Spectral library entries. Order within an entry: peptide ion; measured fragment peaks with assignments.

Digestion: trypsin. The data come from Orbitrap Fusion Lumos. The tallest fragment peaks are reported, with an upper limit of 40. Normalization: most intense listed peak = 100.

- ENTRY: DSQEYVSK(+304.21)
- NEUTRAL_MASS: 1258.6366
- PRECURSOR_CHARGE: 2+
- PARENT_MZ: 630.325
MZ	INTENSITY	annotation
136.076	5.9	Y immonium
185.056	6.2	b2-18
203.067	6.7	b2
216.098	6.1	internal SQ
226.812	11.5
226.827	42.3
230.169	5.0
241.081	4.3
258.109	10.7	internal QE
265.119	3.7	internal EY-28
278.077	3.7
293.112	4.0	internal EY
305.218	3.0
313.114	18.5	b3-18
323.226	3.0
325.090	3.3
328.114	3.9
331.125	11.6	b3
346.032	3.4
403.161	3.2	internal QEY-18
404.145	4.8
421.171	6.4	internal QEY
425.130	3.6
434.736	3.2
442.156	5.8	b4-18
443.139	3.6	b4-17
451.320	30.6	y1
460.167	28.3	b4
477.018	3.7
520.339	3.2	y2-18
525.176	2.7
538.352	100.0	y2
560.201	4.9
578.212	5.3
623.231	3.5	b5
637.420	48.3	y3
745.322	3.8
745.394	4.0
800.482	28.8	y4
929.527	8.1	y5
Posterior probability: 99%

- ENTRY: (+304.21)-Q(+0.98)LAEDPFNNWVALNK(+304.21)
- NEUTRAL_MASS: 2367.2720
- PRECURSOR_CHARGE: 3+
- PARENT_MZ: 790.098
MZ	INTENSITY	annotation
159.091	27.5	W immonium
226.817	77.7
226.833	20.2
305.214	7.3	tag ion
359.171	9.2	internal PFN
434.257	10.3	b1
451.320	39.9	y1
456.186	10.2
473.213	11.8	internal PFNN
480.255	13.6
508.341	19.8
546.356	7.2
547.342	15.4	b2
565.363	44.1	y2
566.345	17.8
610.321	7.0
610.817	8.2
617.394	8.2
618.380	18.8	b3
659.310	12.7
667.833	20.6
678.448	24.2	y3
679.435	15.5
688.432	11.8
738.361	10.8
747.423	20.2	b4
749.483	52.8	y4
750.476	37.3
752.860	8.1
760.869	20.2
787.499	8.6
787.896	8.0
848.553	22.9	y5
849.545	10.3
861.459	36.6
862.449	100.0	b5
945.566	7.8
1106.566	11.0	b7
1107.554	6.7
1334.657	13.8	b9
Posterior probability: 99%

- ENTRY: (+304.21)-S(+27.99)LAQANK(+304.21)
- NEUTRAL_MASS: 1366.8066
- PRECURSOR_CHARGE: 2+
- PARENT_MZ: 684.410
MZ	INTENSITY	annotation
221.084	8.6
225.042	18.6
226.825	22.9
230.170	7.8
239.094	18.8
281.051	4.1
285.010	10.5
299.061	15.5
305.214	6.6	tag ion
341.017	16.4
355.069	44.4
359.028	100.0
388.288	4.7
389.249	3.9
400.984	5.3
415.036	3.7
418.994	9.8
420.241	7.2	b1
429.088	26.8
451.319	9.4	y1
504.278	5.2
533.325	7.3	b2
565.363	8.2	y2
604.363	10.9	b3
636.400	7.0	y3
661.407	5.2
675.896	5.3	parent-17^2+
732.422	13.6	b4
747.434	4.3	y4-17
764.460	6.2	y4
803.456	6.9	b5
835.497	5.2	y5
917.499	5.3	b6
1166.691	3.6
1195.672	4.3
1206.684	8.0
1208.681	13.0
1210.689	11.7
1211.689	14.4
1212.695	15.2
Posterior probability: 90%